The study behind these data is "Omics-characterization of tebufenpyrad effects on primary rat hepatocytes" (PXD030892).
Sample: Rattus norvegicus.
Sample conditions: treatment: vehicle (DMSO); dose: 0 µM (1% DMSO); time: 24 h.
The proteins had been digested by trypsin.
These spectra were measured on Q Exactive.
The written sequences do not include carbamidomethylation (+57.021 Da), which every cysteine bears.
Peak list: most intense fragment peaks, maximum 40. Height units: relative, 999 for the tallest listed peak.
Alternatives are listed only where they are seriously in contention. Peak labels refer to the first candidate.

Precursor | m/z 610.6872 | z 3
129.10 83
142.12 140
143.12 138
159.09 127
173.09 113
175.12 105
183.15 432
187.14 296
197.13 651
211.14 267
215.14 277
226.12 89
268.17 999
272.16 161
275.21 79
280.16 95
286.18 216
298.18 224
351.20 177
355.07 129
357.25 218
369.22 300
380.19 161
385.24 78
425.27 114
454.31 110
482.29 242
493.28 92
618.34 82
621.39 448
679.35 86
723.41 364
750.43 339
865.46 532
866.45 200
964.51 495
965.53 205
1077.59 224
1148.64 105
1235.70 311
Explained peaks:
175.12: y1 +R
425.27: y3 +HI
621.39: y5 +PV
750.43: y6 +E
865.46: y7 +D
964.51: y8 +V
1077.59: y9 +L
1148.64: y10 +A
1235.70: y11 +S
618.34: y11^2+
723.41: y13^2+ +PL
215.14: b2 +LT
286.18: b3 +A
385.24: b4 +V
482.29: b5 +P
197.13: b2-H2O
268.17: b3-H2O
187.14: a2
357.25: a4
454.31: a5
173.09: internal TA
183.15: internal PL-CO
211.14: internal PL
272.16: internal TAV
280.16: internal PLS-H2O
298.18: internal PLS
369.22: internal TAVP
Best candidate: LTAVPLSALVDEPVHIR
Certainty: very strong, 99%
Modified residues: none
Chemical formula: C83H140N22O24
Monoisotopic mass: 1829.0411 Da
Intensity explained: 82%
Backbone bonds with an ion: 13 of 16
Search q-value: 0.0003
Protein's organism: Rattus norvegicus
Residues the ladder does not order: L1-T2, P13-V14, H15-I16